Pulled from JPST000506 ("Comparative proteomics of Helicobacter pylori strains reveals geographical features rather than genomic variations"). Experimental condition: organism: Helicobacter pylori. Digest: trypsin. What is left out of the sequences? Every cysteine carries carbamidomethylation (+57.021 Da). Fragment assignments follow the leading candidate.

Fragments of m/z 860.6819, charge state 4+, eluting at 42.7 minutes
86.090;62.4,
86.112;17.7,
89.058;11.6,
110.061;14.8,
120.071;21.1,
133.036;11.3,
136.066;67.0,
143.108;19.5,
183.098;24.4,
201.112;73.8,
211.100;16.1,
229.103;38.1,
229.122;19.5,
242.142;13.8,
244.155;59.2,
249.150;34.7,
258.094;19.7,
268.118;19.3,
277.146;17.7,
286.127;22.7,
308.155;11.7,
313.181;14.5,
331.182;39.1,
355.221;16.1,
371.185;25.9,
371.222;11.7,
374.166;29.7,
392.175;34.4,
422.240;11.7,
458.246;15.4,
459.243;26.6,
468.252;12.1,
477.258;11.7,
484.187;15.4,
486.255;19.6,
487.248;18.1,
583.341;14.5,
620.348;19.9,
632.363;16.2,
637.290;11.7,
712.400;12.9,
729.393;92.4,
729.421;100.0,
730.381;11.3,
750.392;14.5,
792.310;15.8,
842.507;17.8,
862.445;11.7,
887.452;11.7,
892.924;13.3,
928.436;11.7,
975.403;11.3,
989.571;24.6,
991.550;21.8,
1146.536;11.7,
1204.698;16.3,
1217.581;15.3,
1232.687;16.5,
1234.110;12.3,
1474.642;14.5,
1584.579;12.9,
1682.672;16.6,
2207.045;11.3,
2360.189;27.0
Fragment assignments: y6 (632.36), y7 (729.42), y8 (842.51), y9 (989.57), b2 (229.12), b3 (392.18), y3-H2O (313.18), y7-NH3 (712.40), b3-H2O (374.17), b4-H2O (487.25), b23-NH3++ (1217.58)
Possible sequences:
#1 EVYIAGILQHIEEAGIHSGDSACFIPSTLSPK, probability 60%